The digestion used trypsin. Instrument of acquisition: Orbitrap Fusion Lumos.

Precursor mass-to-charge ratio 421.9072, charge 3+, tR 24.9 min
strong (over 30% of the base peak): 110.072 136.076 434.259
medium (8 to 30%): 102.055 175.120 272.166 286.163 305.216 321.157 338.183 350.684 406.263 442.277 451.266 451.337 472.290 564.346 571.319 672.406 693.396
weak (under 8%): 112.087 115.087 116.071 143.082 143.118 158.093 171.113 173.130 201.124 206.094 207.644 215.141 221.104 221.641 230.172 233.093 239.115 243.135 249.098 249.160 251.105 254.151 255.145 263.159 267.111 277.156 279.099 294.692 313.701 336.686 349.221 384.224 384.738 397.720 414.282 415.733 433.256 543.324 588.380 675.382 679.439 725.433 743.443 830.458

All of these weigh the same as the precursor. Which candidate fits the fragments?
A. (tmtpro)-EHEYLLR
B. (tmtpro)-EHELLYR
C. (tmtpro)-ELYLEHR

The answer is B.

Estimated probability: 99%
What each peak is: 102.055 is imm(E), 110.072 is imm(H), 112.087 is imm(R-17), 136.076 is imm(Y), 158.093 is y1-17, 175.120 is y1, 215.141 is int EL-28, 239.115 is int HE-28, 243.135 is int EL, 249.098 is int HE-18, 267.111 is int HE, 277.156 is b2-18^2, 286.163 is b2^2, 305.216 is whole tag, 321.157 is y2-17, 338.183 is y2, 350.684 is b3^2, 406.263 is a1, 415.733 is y6^2, 433.256 is y3-18, 434.259 is b1, 451.266 is y3, 543.324 is a2, 564.346 is y4, 571.319 is b2, 675.382 is y5-18, 693.396 is y5, 830.458 is y6